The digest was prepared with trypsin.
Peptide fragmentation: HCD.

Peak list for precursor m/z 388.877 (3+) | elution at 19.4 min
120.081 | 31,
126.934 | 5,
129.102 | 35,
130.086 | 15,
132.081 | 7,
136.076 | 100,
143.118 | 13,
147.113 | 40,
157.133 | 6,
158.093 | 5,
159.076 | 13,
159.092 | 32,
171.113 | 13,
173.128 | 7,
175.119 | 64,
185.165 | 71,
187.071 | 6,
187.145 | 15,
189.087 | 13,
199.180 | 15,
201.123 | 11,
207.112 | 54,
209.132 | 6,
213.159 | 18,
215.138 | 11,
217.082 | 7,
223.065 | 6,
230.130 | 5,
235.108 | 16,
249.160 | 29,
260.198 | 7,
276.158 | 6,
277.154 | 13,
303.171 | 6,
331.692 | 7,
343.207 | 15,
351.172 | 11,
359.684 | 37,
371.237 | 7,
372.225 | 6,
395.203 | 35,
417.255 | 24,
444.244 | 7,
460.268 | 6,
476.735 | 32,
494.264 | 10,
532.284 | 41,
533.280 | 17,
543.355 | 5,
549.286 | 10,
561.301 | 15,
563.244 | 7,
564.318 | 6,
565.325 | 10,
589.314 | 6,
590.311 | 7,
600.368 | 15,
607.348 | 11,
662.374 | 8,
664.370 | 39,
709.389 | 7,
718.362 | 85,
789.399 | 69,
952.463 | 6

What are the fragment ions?
* 136.08 = imm(Y)
* 158.09 = y1-NH3+
* 159.09 = imm(W)
* 175.12 = y1+
* 185.17 = a2+
* 207.11 = int. YA-CO
* 209.13 = y3++
* 213.16 = b2+
* 235.11 = int. YA
* 249.16 = int. LY-CO
* 277.15 = int. LY
* 351.17 = y5-NH3++
* 359.68 = y5++
* 395.20 = y6++
* 417.26 = y3+
* 476.74 = y7++
* 532.28 = y4+
* 533.28 = y8++
* 718.36 = y5+
* 789.40 = y6+
* 952.46 = y7+

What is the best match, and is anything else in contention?
VLYAWDNKR (confident)

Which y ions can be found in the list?
y1, y3, y4, y5, y6, y7 and y8.